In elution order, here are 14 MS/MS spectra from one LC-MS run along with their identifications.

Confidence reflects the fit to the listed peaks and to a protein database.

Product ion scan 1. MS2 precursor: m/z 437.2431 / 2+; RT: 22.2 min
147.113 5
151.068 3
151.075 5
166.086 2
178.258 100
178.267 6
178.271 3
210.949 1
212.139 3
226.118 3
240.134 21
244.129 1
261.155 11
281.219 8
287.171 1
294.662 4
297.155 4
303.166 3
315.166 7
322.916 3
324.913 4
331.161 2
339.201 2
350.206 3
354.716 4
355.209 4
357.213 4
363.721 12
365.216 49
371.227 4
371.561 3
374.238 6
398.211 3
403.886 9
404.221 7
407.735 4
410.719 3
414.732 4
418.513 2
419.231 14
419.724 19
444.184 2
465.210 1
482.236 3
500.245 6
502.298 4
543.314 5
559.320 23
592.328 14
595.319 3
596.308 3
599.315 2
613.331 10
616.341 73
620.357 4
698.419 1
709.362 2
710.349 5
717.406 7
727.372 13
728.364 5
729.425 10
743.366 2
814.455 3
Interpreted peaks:
- 147.113: y1
- 261.155: y2
- 374.238: y3
- 502.298: y4
- 559.320: y5
- 616.341: y6
- 729.425: y7
- 365.216: y7^2
- 315.166: b4
- 500.245: b6
- 613.331: b7
- 727.372: b8
- 244.129: y2-17
- 357.213: y3-17
- 599.315: y6-17
- 240.134: b3-18
- 297.155: b4-18
- 482.236: b6-18
- 595.319: b7-18
- 596.308: b7-17
- 709.362: b8-18
- 710.349: b8-17
- 287.171: a4
Proposed peptides:
  GSLGGQINK (firm)
Chemical formula: C36H64N12O13
Bonds covered: 7 of 8
Protein's organism: Homo sapiens

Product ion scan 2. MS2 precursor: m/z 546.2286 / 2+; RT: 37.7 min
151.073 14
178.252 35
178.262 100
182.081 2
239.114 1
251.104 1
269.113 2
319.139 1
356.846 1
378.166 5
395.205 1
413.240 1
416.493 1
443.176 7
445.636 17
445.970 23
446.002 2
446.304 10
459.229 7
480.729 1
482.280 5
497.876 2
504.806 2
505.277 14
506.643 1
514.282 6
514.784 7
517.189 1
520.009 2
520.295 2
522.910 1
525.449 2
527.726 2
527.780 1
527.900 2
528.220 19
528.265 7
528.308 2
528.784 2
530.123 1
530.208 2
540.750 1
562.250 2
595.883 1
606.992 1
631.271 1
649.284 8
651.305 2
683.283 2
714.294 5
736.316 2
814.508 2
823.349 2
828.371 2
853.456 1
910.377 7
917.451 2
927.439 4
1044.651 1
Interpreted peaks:
- 182.081: y1
- 269.113: y2
- 443.176: y4
- 530.208: y5
- 714.294: y7
- 378.166: b3
- 562.250: b5
- 649.284: b6
- 736.316: b7
- 823.349: b8
- 910.377: b9
- 251.104: y2-18
- 631.271: b6-18
Proposed peptides:
  YVDPSSSSSY (good)
Chemical formula: C47H66N10O20
Bonds covered: 6 of 9
Protein's organism: Homo sapiens

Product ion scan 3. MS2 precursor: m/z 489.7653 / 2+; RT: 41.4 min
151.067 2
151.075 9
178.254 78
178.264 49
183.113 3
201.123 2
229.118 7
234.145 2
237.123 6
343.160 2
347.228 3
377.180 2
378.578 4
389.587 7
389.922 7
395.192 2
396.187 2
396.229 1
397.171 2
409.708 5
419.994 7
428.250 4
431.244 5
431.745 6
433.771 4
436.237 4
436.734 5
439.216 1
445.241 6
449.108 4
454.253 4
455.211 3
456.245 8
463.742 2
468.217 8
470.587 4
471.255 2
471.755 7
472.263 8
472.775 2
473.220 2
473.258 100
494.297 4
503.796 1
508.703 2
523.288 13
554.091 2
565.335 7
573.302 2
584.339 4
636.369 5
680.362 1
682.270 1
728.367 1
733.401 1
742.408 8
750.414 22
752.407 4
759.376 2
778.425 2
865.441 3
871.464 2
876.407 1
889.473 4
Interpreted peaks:
- 237.123: y2
- 395.192: y4
- 523.288: y5
- 636.369: y6
- 750.414: y7
- 865.441: y8
- 229.118: b2
- 343.160: b3
- 456.245: b4
- 584.339: b5
- 742.408: b7
- 889.473: b8
- 445.241: b8^2
- 377.180: y4-18
- 439.216: b4-17
- 871.464: b8-18
- 436.237: b8-18^2
- 201.123: a2
- 428.250: a4
- 471.255: internal-DNLK
Proposed peptides:
  LDNLKGTFA (firm)
Chemical formula: C44H71N11O14
Bonds covered: 7 of 8
Protein's organism: Homo sapiens

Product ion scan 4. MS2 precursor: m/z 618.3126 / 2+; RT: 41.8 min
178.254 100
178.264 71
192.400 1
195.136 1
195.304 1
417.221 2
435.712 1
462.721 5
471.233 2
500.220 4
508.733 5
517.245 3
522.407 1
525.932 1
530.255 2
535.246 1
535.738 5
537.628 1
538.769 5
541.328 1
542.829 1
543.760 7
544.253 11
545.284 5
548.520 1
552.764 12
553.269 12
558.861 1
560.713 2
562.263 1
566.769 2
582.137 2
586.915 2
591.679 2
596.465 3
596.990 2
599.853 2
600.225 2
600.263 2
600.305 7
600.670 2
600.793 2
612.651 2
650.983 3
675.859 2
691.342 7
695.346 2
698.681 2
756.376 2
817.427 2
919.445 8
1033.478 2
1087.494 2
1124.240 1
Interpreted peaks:
- 691.342: y6
- 417.221: b3
- 545.284: b4
- 756.376: b6
- 919.445: b7
- 1033.478: b8
- 517.245: b8^2
- 552.764: b9^2
- 508.733: b8-17^2
- 1087.494: b9-17
- 543.760: b9-18^2
- 544.253: b9-17^2
- 553.269: b9^2+i
Proposed peptides:
  YPRQPNYNAL (firm)
Chemical formula: C56H82N16O16
Bonds covered: 6 of 9
Protein's organism: Homo sapiens

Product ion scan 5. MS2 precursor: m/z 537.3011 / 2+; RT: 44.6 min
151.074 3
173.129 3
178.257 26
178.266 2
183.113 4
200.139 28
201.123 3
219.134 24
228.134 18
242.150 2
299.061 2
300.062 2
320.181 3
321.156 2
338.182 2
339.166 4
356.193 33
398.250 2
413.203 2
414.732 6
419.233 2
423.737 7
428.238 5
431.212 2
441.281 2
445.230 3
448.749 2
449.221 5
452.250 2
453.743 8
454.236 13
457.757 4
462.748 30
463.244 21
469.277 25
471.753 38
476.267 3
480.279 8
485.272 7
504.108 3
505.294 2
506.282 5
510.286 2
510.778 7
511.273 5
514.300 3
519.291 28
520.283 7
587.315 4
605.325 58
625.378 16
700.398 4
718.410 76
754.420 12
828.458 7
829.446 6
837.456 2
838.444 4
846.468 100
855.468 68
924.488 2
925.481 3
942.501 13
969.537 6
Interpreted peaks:
- 219.134: y2
- 320.181: y3
- 449.221: y4
- 605.325: y5
- 718.410: y6
- 846.468: y7
- 423.737: y7^2
- 480.279: y8^2
- 228.134: b2
- 356.193: b3
- 469.277: b4
- 625.378: b5
- 754.420: b6
- 855.468: b7
- 428.238: b7^2
- 942.501: b8
- 471.753: b8^2
- 201.123: y2-18
- 431.212: y4-18
- 587.315: y5-18
- 700.398: y6-18
- 828.458: y7-18
- 829.446: y7-17
- 414.732: y7-18^2
- 338.182: b3-18
- 339.166: b3-17
- 452.250: b4-17
- 837.456: b7-18
- 838.444: b7-17
- 419.233: b7-18^2
- 924.488: b8-18
- 925.481: b8-17
- 462.748: b8-18^2
- 463.244: b8-17^2
- 200.139: a2
- 441.281: a4
- 242.150: internal-LQ
- 398.250: internal-QIR
Proposed peptides:
  NLQIRETSL (firm)
Chemical formula: C45H80N14O16
Bonds covered: 8 of 8
Protein's organism: Homo sapiens

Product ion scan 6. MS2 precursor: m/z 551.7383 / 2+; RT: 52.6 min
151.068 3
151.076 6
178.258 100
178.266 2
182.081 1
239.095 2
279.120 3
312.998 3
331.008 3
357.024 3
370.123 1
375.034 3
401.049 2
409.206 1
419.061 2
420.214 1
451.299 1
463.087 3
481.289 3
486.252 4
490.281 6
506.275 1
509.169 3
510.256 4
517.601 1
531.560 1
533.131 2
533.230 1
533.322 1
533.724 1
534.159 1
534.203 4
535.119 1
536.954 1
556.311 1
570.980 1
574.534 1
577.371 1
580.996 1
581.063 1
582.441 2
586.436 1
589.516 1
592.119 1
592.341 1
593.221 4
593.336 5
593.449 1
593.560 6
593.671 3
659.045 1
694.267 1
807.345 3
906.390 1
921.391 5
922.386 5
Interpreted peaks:
- 182.081: y1
- 409.206: y3
- 510.256: y4
- 593.221: b5
- 694.267: b6
- 807.345: b7
- 921.391: b8
- 922.386: b8+i
Proposed peptides:
  NADEYTLNY (good)
Chemical formula: C48H67N11O19
Bonds covered: 4 of 8
Protein's organism: Homo sapiens

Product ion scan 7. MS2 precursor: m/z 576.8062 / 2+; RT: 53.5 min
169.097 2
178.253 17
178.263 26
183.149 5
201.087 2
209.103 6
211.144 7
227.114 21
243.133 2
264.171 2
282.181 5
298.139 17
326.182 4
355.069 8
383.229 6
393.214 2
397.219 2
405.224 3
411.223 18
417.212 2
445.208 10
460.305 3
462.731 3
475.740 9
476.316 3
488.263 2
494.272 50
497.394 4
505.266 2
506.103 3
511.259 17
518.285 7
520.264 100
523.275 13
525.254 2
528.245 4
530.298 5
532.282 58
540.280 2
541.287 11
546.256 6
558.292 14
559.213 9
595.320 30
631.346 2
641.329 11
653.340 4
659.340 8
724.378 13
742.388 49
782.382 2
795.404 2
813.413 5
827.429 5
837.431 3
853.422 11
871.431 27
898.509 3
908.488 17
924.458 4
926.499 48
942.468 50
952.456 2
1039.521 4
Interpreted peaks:
- 227.114: y2
- 326.182: y3
- 397.219: y4
- 494.272: y5
- 595.320: y6
- 742.388: y7
- 871.431: y8
- 942.468: y9
- 1039.521: y10
- 520.264: y10^2
- 211.144: b2
- 282.181: b3
- 411.223: b4
- 558.292: b5
- 659.340: b6
- 827.429: b8
- 926.499: b9
- 532.282: b10^2
- 209.103: y2-18
- 724.378: y7-18
- 853.422: y8-18
- 924.458: y9-18
- 462.731: y9-18^2
- 511.259: y10-18^2
- 264.171: b3-18
- 393.214: b4-18
- 540.280: b5-18
- 641.329: b6-18
- 908.488: b9-18
- 523.275: b10-18^2
- 183.149: a2
- 383.229: a4
- 530.298: a5
- 631.346: a6
- 898.509: a9
- 169.097: internal-PA
- 201.087: internal-AE
- 298.139: internal-PAE
- 405.224: internal-PAVH
- 417.212: internal-FTPA
- 445.208: internal-PAEF
- 546.256: internal-PAEFT
Proposed peptides:
  LPAEFTPAVHA (firm)
Chemical formula: C54H81N13O15
Bonds covered: 10 of 10
Protein's organism: Homo sapiens

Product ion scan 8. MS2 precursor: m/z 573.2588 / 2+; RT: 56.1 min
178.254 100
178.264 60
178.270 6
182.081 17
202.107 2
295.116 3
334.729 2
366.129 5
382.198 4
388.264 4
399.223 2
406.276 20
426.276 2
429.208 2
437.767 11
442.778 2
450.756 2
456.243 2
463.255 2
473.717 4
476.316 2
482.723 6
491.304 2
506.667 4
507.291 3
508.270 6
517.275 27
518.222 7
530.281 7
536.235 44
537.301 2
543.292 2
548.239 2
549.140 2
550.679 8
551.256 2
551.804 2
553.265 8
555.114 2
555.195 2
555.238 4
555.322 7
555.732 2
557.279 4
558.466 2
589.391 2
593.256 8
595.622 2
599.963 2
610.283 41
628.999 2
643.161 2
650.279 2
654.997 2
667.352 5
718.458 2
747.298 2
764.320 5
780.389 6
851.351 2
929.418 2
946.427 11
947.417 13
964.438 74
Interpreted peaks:
- 182.081: y1
- 382.198: y3
- 553.265: y5
- 610.283: y6
- 780.389: y8
- 366.129: b3
- 536.235: b5
- 593.256: b6
- 650.279: b7
- 764.320: b8
- 851.351: b9
- 964.438: b10
- 518.222: b5-18
- 747.298: b8-17
- 946.427: b10-18
- 947.417: b10-17
Proposed peptides:
  YSDGLGGNSLY (firm)
Chemical formula: C50H72N12O19
Bonds covered: 7 of 10
Protein's organism: Homo sapiens

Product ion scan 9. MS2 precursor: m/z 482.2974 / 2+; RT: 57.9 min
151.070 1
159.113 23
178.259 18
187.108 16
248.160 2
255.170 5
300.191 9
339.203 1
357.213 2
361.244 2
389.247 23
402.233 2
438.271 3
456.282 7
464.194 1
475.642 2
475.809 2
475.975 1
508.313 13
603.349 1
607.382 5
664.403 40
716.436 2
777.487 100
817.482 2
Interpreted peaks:
- 248.160: y2
- 361.244: y3
- 508.313: y4
- 607.382: y5
- 664.403: y6
- 777.487: y7
- 389.247: y7^2
- 187.108: b2
- 300.191: b3
- 357.213: b4
- 456.282: b5
- 603.349: b6
- 716.436: b7
- 817.482: b8
- 339.203: b4-18
- 438.271: b5-18
- 159.113: a2
Proposed peptides:
  SVIGVFITK (firm)
Chemical formula: C46H78N10O12
Bonds covered: 7 of 8
Protein's organism: Homo sapiens

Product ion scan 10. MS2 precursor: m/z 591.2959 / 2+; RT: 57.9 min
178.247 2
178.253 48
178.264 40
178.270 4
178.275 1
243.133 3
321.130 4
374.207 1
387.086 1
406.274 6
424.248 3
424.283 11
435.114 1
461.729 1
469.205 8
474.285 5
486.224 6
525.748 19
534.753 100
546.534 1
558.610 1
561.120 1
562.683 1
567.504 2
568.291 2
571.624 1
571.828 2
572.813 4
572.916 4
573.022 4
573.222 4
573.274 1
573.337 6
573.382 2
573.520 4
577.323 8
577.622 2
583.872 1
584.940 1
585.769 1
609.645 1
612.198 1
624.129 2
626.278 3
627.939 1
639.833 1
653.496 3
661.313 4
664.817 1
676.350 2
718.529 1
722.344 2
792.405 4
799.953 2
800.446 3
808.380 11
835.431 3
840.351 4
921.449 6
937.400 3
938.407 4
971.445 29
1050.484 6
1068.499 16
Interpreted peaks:
- 661.313: y5
- 808.380: y6
- 971.445: y7
- 486.224: y7^2
- 1068.499: y8
- 534.753: y8^2
- 374.207: b3
- 792.405: b6
- 921.449: b7
- 1050.484: b8
- 525.748: b8^2
- 243.133: y2-18
Proposed peptides:
  IPYFRDEEL (firm)
Chemical formula: C55H80N12O17
Bonds covered: 7 of 8
Protein's organism: Homo sapiens

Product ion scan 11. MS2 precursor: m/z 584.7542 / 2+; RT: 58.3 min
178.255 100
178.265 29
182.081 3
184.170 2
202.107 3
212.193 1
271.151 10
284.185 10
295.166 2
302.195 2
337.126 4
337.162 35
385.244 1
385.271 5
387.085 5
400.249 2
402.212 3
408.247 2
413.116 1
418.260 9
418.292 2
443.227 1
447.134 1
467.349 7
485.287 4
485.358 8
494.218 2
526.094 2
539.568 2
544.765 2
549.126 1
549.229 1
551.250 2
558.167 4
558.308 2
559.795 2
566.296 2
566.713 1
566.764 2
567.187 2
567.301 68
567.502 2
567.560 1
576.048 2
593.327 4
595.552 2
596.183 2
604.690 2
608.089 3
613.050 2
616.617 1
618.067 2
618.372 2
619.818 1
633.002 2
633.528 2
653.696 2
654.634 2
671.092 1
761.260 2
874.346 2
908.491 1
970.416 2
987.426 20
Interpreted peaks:
- 182.081: y1
- 295.166: y2
- 408.247: y3
- 593.327: y5
- 447.134: b4
- 761.260: b7
- 874.346: b8
- 987.426: b9
- 558.167: b5-18
- 970.416: b9-17
Proposed peptides:
  DTDDEGQLLY (good)
Chemical formula: C49H73N11O22
Bonds covered: 5 of 9
Protein's organism: Homo sapiens

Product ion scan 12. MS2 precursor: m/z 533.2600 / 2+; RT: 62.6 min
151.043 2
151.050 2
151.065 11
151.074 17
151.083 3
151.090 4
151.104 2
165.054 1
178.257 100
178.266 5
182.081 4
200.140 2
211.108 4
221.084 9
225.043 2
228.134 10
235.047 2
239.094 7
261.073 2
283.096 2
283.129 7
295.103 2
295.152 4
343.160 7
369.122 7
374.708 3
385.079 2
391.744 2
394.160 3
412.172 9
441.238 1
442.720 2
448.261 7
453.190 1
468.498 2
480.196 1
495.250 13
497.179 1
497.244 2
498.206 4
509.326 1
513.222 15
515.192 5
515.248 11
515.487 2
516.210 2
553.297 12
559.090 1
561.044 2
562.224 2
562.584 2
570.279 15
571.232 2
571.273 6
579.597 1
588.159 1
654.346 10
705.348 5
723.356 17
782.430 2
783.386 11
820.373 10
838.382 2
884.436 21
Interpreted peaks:
- 182.081: y1
- 283.129: y2
- 412.172: y3
- 513.222: y4
- 723.356: y6
- 838.382: y7
- 228.134: b2
- 343.160: b3
- 553.297: b5
- 654.346: b6
- 783.386: b7
- 884.436: b8
- 394.160: y3-18
- 705.348: y6-18
- 820.373: y7-18
- 211.108: b2-17
- 200.140: a2
- 441.238: internal-PLTE
Proposed peptides:
  NLDPLTETY (firm)
Chemical formula: C47H72N10O18
Bonds covered: 6 of 8
Protein's organism: Homo sapiens

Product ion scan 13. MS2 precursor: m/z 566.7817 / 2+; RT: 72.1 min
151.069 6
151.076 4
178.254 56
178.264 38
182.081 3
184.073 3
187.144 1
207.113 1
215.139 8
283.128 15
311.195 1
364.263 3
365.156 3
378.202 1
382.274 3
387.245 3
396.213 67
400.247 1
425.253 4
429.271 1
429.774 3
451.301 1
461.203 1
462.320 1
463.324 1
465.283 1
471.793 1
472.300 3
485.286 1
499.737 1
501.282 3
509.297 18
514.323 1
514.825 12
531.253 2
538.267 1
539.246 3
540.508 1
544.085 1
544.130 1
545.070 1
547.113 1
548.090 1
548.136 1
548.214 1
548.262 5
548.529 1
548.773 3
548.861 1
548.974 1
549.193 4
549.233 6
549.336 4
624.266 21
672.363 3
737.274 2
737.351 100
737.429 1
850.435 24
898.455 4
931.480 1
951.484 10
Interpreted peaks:
- 182.081: y1
- 283.128: y2
- 396.213: y3
- 509.297: y4
- 672.363: y5
- 898.455: y7
- 461.203: b4
- 624.266: b5
- 737.351: b6
- 850.435: b7
- 951.484: b8
- 378.202: y3-18
- 207.113: a2
- 187.144: internal-IT-28
- 215.139: internal-IT
Proposed peptides:
  AYPEYLITY (firm)
Chemical formula: C56H77N9O16
Bonds covered: 6 of 8

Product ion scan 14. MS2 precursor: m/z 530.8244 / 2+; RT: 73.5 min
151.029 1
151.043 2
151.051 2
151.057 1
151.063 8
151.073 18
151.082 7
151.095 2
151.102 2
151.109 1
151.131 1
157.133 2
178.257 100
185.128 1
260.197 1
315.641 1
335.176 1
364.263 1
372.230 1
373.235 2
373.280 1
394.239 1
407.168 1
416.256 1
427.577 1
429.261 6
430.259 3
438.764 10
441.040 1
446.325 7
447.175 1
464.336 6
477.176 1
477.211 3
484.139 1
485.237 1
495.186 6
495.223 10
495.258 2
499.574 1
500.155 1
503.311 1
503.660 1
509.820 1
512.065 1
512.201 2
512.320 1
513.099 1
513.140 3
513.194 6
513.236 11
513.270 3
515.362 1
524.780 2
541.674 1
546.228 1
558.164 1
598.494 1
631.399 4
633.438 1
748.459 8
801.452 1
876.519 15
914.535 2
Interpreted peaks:
- 260.197: y2
- 373.280: y3
- 633.438: y5
- 748.459: y6
- 876.519: y7
- 438.764: y7^2
- 185.128: b2
- 801.452: b7
- 914.535: b8
- 157.133: a2
Proposed peptides:
  ALQDFLLLK (good)
Chemical formula: C51H85N11O13
Bonds covered: 6 of 8
Protein's organism: Homo sapiens

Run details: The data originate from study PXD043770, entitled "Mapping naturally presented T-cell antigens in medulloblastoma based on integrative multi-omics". Sample: Homo sapiens. Note that the peptides were measured with no protease digestion. Spectra were acquired by CID fragmentation; the instrument was Orbitrap Fusion Lumos.